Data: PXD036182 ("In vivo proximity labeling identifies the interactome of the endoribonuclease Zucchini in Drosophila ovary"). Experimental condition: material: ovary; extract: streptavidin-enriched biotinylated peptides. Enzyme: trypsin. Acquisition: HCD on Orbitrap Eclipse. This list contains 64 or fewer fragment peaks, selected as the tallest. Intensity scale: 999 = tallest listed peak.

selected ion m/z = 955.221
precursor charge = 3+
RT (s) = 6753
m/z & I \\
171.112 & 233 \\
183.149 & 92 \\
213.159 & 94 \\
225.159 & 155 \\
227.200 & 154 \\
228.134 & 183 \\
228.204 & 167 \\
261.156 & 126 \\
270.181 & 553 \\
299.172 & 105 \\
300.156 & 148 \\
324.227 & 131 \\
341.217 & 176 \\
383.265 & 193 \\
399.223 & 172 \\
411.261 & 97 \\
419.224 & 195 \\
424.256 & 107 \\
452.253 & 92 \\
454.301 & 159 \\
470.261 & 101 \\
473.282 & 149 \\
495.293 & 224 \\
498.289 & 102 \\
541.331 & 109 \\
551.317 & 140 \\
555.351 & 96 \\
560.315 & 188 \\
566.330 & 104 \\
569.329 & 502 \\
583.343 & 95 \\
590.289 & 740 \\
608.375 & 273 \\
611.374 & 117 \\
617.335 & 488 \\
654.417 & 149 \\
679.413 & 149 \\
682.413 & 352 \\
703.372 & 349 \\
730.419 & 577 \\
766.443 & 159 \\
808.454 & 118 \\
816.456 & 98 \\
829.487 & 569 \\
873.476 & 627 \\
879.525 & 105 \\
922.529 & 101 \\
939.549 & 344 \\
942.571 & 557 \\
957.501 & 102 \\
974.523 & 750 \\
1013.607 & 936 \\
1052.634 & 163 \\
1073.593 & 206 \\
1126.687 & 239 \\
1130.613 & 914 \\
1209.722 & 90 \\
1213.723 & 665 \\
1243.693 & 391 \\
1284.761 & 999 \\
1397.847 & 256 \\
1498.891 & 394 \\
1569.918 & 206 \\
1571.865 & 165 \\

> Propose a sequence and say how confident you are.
{"GLVLADIPILSSITNLLGVTGLIGNSANK": 0.99}

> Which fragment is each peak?
b2 at 171.11, y2 at 261.16, b3 at 270.18, int(LAD) at 300.16, int(IPI) at 324.23, int(NLL) at 341.22, b4 at 383.27, int(VLAD) at 399.22, int(PILS) at 411.26, y4 at 419.22, b5 at 454.30, int(PILSS) at 498.29, a6 at 541.33, b6-18 at 551.32, b6 at 569.33, y6 at 590.29, int(PILSSI) at 611.37, a7 at 654.42, b7 at 682.41, y7 at 703.37, y8 at 816.46, y9 at 873.48, y10-17 at 957.50, y10 at 974.52, y11 at 1073.59, y12 at 1130.61, y13 at 1243.69, y16 at 1571.87

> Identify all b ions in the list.
b2, b3, b4, b5, b6 and b7.

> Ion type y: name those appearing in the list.
y2, y4, y6, y7, y8, y9, y10, y11, y12, y13 and y16.

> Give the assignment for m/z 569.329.
The ion b6 gives the peak at m/z 569.329; it corresponds to the first 6 residues (GLVLAD), charge 1+.